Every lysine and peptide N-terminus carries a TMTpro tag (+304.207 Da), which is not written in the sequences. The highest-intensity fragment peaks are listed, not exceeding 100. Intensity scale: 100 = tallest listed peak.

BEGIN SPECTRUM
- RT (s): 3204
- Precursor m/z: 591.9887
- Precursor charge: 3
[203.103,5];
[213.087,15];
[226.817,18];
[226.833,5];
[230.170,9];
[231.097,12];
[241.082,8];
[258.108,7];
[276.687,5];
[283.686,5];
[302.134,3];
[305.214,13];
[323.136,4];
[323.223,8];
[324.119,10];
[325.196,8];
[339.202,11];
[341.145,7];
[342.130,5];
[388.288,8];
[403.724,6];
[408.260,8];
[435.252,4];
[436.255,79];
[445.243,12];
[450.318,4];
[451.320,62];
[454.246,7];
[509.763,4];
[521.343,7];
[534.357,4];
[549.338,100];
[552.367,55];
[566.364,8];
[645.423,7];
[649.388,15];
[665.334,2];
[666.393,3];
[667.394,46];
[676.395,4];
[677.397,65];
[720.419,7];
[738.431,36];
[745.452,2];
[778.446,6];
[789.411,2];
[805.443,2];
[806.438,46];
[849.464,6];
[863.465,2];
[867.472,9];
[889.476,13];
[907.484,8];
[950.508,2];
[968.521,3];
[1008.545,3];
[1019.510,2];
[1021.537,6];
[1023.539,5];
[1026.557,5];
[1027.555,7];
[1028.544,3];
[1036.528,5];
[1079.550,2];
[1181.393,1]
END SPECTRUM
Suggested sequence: MIQETEADTK (0.99)
Molecular formula: C63[13C]14H130N14[15N]4O26S
Matched intensity: 77%
Neutral mass: 1772.944 Da
Assigned peaks: 451.320 -> y1; 552.367 -> y2; 276.687 -> y2++; 667.394 -> y3; 738.431 -> y4; 867.472 -> y5; 968.521 -> y6; 436.255 -> b1; 549.338 -> b2; 677.397 -> b3; 806.438 -> b4; 907.484 -> b5; 1036.528 -> b6; 534.357 -> y2-H2O; 649.388 -> y3-H2O; 325.196 -> y3-H2O++; 720.419 -> y4-H2O; 849.464 -> y5-H2O; 950.508 -> y6-H2O; 1079.550 -> y7-H2O; 789.411 -> b4-NH3; 889.476 -> b5-H2O; 1019.510 -> b6-NH3; 408.260 -> a1; 521.343 -> a2; 778.446 -> a4; 203.103 -> ET-CO internal; 213.087 -> ET-H2O internal; 231.097 -> ET internal; 258.108 -> QE internal; 302.134 -> TEA internal; 305.214 -> tag ion

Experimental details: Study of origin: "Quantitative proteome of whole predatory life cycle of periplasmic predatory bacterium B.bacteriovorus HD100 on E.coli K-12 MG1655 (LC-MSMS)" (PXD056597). Species: Bdellovibrio bacteriovorus HD100. Sample conditions: strain: HD100 and K-12 MG1655; material: cell pellet; genotype: wild type; medium: Ca/HEPES buffer. Enzyme used for proteolysis: trypsin. The instrument used was Orbitrap Fusion Lumos.